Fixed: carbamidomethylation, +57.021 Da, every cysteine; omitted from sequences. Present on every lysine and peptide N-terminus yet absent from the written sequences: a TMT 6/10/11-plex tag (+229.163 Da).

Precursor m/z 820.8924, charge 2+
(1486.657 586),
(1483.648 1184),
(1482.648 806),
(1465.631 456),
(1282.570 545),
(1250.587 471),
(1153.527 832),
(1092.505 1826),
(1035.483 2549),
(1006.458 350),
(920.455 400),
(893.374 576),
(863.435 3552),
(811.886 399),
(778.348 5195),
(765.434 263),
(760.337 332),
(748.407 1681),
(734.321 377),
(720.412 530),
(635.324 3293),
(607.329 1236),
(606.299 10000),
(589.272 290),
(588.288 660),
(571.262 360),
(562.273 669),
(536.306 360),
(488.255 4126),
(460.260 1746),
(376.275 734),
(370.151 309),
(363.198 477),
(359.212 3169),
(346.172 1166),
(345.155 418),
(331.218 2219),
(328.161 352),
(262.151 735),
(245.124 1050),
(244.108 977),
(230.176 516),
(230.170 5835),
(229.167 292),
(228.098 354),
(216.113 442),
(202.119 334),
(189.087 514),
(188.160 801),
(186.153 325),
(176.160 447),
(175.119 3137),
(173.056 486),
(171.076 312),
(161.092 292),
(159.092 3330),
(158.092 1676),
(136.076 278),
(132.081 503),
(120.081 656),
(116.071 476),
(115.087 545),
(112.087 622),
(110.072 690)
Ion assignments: R-17 immonium at 112.087, F immonium at 120.081, y1-17 at 158.092, W immonium at 159.092, internal TS-28 at 161.092, internal TS-18 at 171.076, internal DG at 173.056, y1 at 175.119, internal TS at 189.087, internal GW-28 at 216.113, cleaved tag at 230.170, internal GW at 244.108, y2-17 at 245.124, y2 at 262.151, a1 at 331.218, internal GWT at 345.155, y3-17 at 346.172, b1 at 359.212, y3 at 363.198, a2 at 460.260, b2 at 488.255, y5-18 at 588.288, y5-17 at 589.272, y5 at 606.299, a3 at 607.329, b3 at 635.324, a4 at 720.412, b4 at 748.407, y7-18 at 760.337, y7 at 778.348, precursor-18^2 at 811.886, b5 at 863.435, y8 at 893.374, b6 at 920.455, y9 at 1006.458, b7 at 1035.483, b8 at 1092.505, y10 at 1153.527, y11 at 1282.570
What it could be:
1. EQ[Deamidated]FLDGDGWTSR | 99%
Molecular formula: C69[13C]4H106N17[15N]O25
Mass error: +1.3 ppm
Bonds covered: 11 of 11
Protein: Calreticulin (CALR, P27797)
Organism: Homo sapiens
Neutral mass: 1639.770 Da
Order not shown by the fragments: none

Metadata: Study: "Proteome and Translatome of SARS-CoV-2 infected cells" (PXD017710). Species of origin: Homo sapiens. The sample: run type: fraction series; material: cells; fraction: 2. Protease: trypsin. Spectra from Q Exactive HF, fragmentation method HCD.